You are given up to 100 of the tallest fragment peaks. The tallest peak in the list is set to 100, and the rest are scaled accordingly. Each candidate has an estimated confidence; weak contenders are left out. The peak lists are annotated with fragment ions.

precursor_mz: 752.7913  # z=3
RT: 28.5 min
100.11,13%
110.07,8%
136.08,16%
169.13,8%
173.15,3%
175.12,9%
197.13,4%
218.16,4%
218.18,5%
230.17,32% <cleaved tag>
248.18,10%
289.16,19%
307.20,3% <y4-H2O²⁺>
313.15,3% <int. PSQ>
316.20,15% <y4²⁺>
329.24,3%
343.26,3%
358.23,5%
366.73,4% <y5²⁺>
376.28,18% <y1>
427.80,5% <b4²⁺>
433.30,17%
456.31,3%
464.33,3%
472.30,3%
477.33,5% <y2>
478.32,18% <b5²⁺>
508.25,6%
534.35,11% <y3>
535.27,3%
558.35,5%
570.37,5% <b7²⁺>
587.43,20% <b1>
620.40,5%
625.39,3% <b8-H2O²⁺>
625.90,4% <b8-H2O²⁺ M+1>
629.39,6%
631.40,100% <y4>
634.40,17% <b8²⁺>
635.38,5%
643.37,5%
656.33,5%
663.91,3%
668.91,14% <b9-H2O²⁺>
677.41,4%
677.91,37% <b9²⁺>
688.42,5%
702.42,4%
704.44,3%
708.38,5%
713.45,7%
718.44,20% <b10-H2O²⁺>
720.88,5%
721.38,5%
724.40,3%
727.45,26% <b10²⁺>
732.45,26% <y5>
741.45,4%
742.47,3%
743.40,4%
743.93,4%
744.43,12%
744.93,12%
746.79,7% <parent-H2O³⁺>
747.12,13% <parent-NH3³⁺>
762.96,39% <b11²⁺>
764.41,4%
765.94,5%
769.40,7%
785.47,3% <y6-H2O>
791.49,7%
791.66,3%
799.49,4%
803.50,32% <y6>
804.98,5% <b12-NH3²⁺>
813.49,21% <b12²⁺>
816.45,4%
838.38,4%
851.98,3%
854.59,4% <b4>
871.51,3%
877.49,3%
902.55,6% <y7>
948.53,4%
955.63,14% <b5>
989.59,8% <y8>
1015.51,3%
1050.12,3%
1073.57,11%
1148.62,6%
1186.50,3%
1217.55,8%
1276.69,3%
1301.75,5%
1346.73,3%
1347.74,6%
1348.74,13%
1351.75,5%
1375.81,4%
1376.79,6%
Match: (tmt)-K(tmt)PGLTPSQSVATPGTK(tmt) [0.99]
PTMs: a TMT 6/10/11-plex tag on the N-terminus, a TMT 6/10/11-plex tag on K1 and a TMT 6/10/11-plex tag on K16 | Chemical formula: C92[13C]12H177N22[15N]3O29 | Mass error: +2.8 ppm | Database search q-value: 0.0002 | Protein match: CTTNBP2 N-terminal like (Cttnbp2nl, A0ABK0LXY2) | Position in protein: 623-638 | Order not shown by the fragments: P2-L4, P6-S7
Probably mixed in: (tmt)-QSLAIESDGK(tmt) [z=2] - y2 at 433.30, b3 at 558.35, b4 at 629.39, b5 at 742.47, b6 at 871.51, y6 at 877.49, b8 at 1073.57

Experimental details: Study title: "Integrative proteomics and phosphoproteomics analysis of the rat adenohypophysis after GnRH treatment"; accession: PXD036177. Biological source: Rattus norvegicus. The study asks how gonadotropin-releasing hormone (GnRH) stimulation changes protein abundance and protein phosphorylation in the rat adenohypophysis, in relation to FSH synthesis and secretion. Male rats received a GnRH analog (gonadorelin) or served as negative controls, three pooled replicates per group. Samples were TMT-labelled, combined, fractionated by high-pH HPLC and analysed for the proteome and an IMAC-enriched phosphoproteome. The proteins had been digested by trypsin. The spectra come from Q Exactive HF, and fragmentation was by HCD.